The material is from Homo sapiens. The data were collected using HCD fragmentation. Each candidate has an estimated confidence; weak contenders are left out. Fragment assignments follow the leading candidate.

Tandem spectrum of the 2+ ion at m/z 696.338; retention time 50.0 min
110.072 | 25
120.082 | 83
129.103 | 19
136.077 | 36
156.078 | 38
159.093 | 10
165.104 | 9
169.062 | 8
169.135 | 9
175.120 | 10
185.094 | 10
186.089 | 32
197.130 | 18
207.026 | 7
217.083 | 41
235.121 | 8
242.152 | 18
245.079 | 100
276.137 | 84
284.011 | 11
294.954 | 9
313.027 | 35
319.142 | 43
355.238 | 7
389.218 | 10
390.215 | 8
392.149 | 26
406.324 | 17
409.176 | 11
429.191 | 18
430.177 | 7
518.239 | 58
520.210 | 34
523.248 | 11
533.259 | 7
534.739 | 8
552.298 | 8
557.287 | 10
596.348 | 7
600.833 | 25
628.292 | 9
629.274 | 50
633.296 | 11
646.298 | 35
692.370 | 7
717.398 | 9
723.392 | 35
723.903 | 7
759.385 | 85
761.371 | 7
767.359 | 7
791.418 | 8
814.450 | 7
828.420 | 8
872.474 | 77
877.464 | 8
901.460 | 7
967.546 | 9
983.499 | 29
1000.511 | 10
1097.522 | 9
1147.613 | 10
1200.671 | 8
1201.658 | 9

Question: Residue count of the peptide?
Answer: Number of residues: 11.

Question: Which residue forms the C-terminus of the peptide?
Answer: That is histidine (H).

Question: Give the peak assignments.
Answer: y1 (156.078) | y2 (319.142) | y4 (518.239) | y5 (646.298) | y6 (759.385) | y7 (872.474) | b2 (245.079) | b3 (392.149) | b4 (520.210) | b5 (633.296) | y3-H2O (429.191) | y3-NH3 (430.177) | y5-NH3 (629.274) | y8-NH3 (983.499) | a2 (217.083) | int. QL (242.152) | int. FQ (276.137) | int. QLL (355.238) | int. FQL (389.218) | imm H (110.072) | imm F (120.082) | imm Y (136.077)

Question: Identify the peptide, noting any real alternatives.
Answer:
- DEFQLLQAQYH (confidence 0.99)